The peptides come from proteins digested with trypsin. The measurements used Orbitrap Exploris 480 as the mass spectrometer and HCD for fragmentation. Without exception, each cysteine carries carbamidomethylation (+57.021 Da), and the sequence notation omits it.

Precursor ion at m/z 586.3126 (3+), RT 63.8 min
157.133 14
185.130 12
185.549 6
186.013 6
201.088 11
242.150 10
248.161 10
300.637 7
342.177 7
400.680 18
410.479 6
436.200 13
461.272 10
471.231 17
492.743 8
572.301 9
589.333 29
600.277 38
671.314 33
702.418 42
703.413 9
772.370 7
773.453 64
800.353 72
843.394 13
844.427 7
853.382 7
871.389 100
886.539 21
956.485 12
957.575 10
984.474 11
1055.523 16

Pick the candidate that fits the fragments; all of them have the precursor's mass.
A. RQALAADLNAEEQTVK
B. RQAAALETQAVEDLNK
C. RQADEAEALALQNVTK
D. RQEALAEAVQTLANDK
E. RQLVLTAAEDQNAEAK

Candidate C. Compare the matched b and y ions: 0 for A, 0 for B, 18 for C, 0 for D and 0 for E.

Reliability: 99%
Peaks accounted for: 248.161 y(2), 461.272 y(4), 589.333 y(5), 702.418 y(6), 773.453 y(7), 886.539 y(8), 957.575 y(9), 471.231 b(4), 600.277 b(5), 300.637 b(5)^2, 671.314 b(6), 800.353 b(7), 400.680 b(7)^2, 871.389 b(8), 436.200 b(8)^2, 984.474 b(9), 492.743 b(9)^2, 1055.523 b(10), 572.301 y(5)-NH3, 853.382 b(8)-H2O, 843.394 a(8), 956.485 a(9), 157.133 int AL-CO, 185.130 int AL, 201.088 int EA, 242.150 int LQ, 342.177 int QNV